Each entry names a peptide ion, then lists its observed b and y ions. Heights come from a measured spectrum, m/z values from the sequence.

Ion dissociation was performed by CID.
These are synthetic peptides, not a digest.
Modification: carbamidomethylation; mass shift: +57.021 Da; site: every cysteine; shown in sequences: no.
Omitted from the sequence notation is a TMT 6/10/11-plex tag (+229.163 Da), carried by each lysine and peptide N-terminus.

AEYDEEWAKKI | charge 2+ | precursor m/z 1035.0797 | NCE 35
• Mz=430.250, intensity=18, label=b2
• Mz=489.360, intensity=14, label=y2
• Mz=552.371, intensity=9, label=y5(2+)
• Mz=593.313, intensity=12, label=b3
• Mz=616.892, intensity=5, label=y6(2+)
• Mz=681.413, intensity=51, label=y7(2+)
• Mz=708.340, intensity=87, label=b4
• Mz=738.927, intensity=3, label=y8(2+)
• Mz=790.904, intensity=16, label=b9(2+)
• Mz=820.458, intensity=26, label=y9(2+)
• Mz=837.383, intensity=20, label=b5
• Mz=846.618, intensity=32, label=y3
• Mz=884.980, intensity=20, label=y10(2+)
• Mz=917.655, intensity=28, label=y4
• Mz=966.425, intensity=32, label=b6
• Mz=969.532, intensity=100, label=b10(2+)
• Mz=1103.734, intensity=36, label=y5
• Mz=1152.505, intensity=15, label=b7
• Mz=1223.542, intensity=19, label=b8
• Mz=1232.777, intensity=19, label=y6
• Mz=1361.819, intensity=61, label=y7
• Mz=1476.846, intensity=11, label=y8
• Mz=1580.800, intensity=16, label=b9
• Mz=1639.910, intensity=12, label=y9
• Mz=1768.952, intensity=7, label=y10

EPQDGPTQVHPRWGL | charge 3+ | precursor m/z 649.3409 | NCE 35
• Mz=359.213, intensity=18, label=b1
• Mz=375.203, intensity=2, label=y3
• Mz=383.211, intensity=13, label=y6(2+)
• Mz=432.746, intensity=1, label=y7(2+)
• Mz=456.266, intensity=4, label=b2
• Mz=496.775, intensity=1, label=y8(2+)
• Mz=531.304, intensity=7, label=y4
• Mz=547.299, intensity=3, label=y9(2+)
• Mz=584.324, intensity=24, label=b3
• Mz=595.825, intensity=5, label=y10(2+)
• Mz=624.336, intensity=31, label=y11(2+)
• Mz=628.357, intensity=100, label=y5
• Mz=659.833, intensity=27, label=b10(2+)
• Mz=681.849, intensity=2, label=y12(2+)
• Mz=699.351, intensity=85, label=b4
• Mz=708.359, intensity=2, label=b11(2+)
• Mz=756.373, intensity=31, label=b5
• Mz=765.415, intensity=52, label=y6
• Mz=786.410, intensity=11, label=b12(2+)
• Mz=794.405, intensity=12, label=y14(2+)
• Mz=864.484, intensity=16, label=y7
• Mz=907.960, intensity=1, label=b14(2+)
• Mz=954.473, intensity=4, label=b7
• Mz=992.542, intensity=4, label=y8
• Mz=1082.532, intensity=6, label=b8
• Mz=1093.590, intensity=2, label=y9
• Mz=1181.600, intensity=13, label=b9

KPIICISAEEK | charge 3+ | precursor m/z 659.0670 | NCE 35
• Mz=294.218, intensity=9, label=b1(2+)
• Mz=342.744, intensity=4, label=b2(2+)
• Mz=376.276, intensity=28, label=y1
• Mz=399.286, intensity=36, label=b3(2+)
• Mz=455.828, intensity=29, label=b4(2+)
• Mz=505.318, intensity=38, label=y2
• Mz=533.276, intensity=5, label=y7(2+)
• Mz=535.843, intensity=95, label=b5(2+)
• Mz=587.428, intensity=30, label=b1
• Mz=589.818, intensity=1, label=y8(2+)
• Mz=592.385, intensity=83, label=b6(2+)
• Mz=634.361, intensity=46, label=y3
• Mz=635.901, intensity=64, label=b7(2+)
• Mz=671.420, intensity=20, label=b8(2+)
• Mz=684.481, intensity=1, label=b2
• Mz=694.886, intensity=5, label=y10(2+)
• Mz=705.398, intensity=44, label=y4
• Mz=735.941, intensity=54, label=b9(2+)
• Mz=792.430, intensity=100, label=y5
• Mz=797.565, intensity=8, label=b3
• Mz=800.463, intensity=26, label=b10(2+)
• Mz=905.514, intensity=24, label=y6
• Mz=910.649, intensity=64, label=b4
• Mz=1065.545, intensity=16, label=y7
• Mz=1070.680, intensity=6, label=b5
• Mz=1178.629, intensity=5, label=y8
• Mz=1183.764, intensity=3, label=b6
• Mz=1270.796, intensity=1, label=b7
• Mz=1388.766, intensity=8, label=y10

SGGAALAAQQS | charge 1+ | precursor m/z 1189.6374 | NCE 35
• Mz=374.224, intensity=3, label=b2
• Mz=431.245, intensity=11, label=b3
• Mz=502.282, intensity=29, label=b4
• Mz=573.319, intensity=60, label=b5
• Mz=686.403, intensity=83, label=b6
• Mz=688.362, intensity=1, label=y7
• Mz=757.441, intensity=100, label=b7
• Mz=828.478, intensity=67, label=b8
• Mz=873.442, intensity=1, label=y10
• Mz=956.536, intensity=86, label=b9
• Mz=1084.595, intensity=91, label=b10

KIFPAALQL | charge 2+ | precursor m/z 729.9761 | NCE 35
• Mz=260.160, intensity=1, label=y2
• Mz=472.820, intensity=2, label=b4(2+)
• Mz=508.339, intensity=13, label=b5(2+)
• Mz=543.857, intensity=41, label=b6(2+)
• Mz=587.428, intensity=4, label=b1
• Mz=600.399, intensity=48, label=b7(2+)
• Mz=612.372, intensity=8, label=y6
• Mz=664.429, intensity=100, label=b8(2+)
• Mz=700.512, intensity=6, label=b2
• Mz=759.440, intensity=2, label=y7
• Mz=847.581, intensity=17, label=b3
• Mz=1015.670, intensity=5, label=b5
• Mz=1086.708, intensity=11, label=b6
• Mz=1199.792, intensity=19, label=b7

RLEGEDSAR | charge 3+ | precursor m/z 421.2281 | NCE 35
• Mz=175.119, intensity=22, label=y1
• Mz=193.639, intensity=5, label=b1(2+)
• Mz=224.611, intensity=1, label=y4(2+)
• Mz=246.156, intensity=5, label=y2
• Mz=250.181, intensity=2, label=b2(2+)
• Mz=289.132, intensity=1, label=y5(2+)
• Mz=314.703, intensity=26, label=b3(2+)
• Mz=333.188, intensity=60, label=y3
• Mz=343.213, intensity=22, label=b4(2+)
• Mz=382.164, intensity=7, label=y7(2+)
• Mz=386.271, intensity=10, label=b1
• Mz=407.735, intensity=36, label=b5(2+)
• Mz=438.707, intensity=1, label=y8(2+)
• Mz=448.215, intensity=24, label=y4
• Mz=465.248, intensity=100, label=b6(2+)
• Mz=499.355, intensity=11, label=b2
• Mz=508.764, intensity=36, label=b7(2+)
• Mz=544.283, intensity=42, label=b8(2+)
• Mz=577.258, intensity=5, label=y5
• Mz=634.279, intensity=17, label=y6
• Mz=685.419, intensity=2, label=b4
• Mz=763.322, intensity=1, label=y7
• Mz=876.406, intensity=1, label=y8

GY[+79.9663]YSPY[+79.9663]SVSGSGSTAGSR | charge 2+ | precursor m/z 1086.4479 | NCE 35
• Mz=319.172, intensity=5, label=y3
• Mz=390.210, intensity=14, label=y4
• Mz=433.702, intensity=2, label=y10(2+)
• Mz=491.257, intensity=14, label=y5
• Mz=526.752, intensity=3, label=y12(2+)
• Mz=530.221, intensity=21, label=b2
• Mz=578.289, intensity=10, label=y6
• Mz=635.311, intensity=31, label=y7
• Mz=693.285, intensity=41, label=b3
• Mz=722.343, intensity=16, label=y8
• Mz=740.309, intensity=6, label=y15(2+)
• Mz=779.364, intensity=53, label=y9
• Mz=780.317, intensity=60, label=b4
• Mz=821.841, intensity=6, label=y16(2+)
• Mz=866.396, intensity=83, label=y10
• Mz=877.369, intensity=10, label=b5
• Mz=943.356, intensity=9, label=y17(2+)
• Mz=965.465, intensity=20, label=y11
• Mz=1052.497, intensity=54, label=y12
• Mz=1120.399, intensity=34, label=b6
• Mz=1207.431, intensity=8, label=b7
• Mz=1295.526, intensity=18, label=y13
• Mz=1306.500, intensity=12, label=b8
• Mz=1392.579, intensity=100, label=y14
• Mz=1393.532, intensity=53, label=b9
• Mz=1450.553, intensity=7, label=b10
• Mz=1479.611, intensity=41, label=y15
• Mz=1537.585, intensity=2, label=b11
• Mz=1594.607, intensity=4, label=b12
• Mz=1642.674, intensity=11, label=y16
• Mz=1853.723, intensity=6, label=b15
• Mz=1885.704, intensity=2, label=y17
• Mz=1910.745, intensity=4, label=b16
• Mz=1997.777, intensity=5, label=b17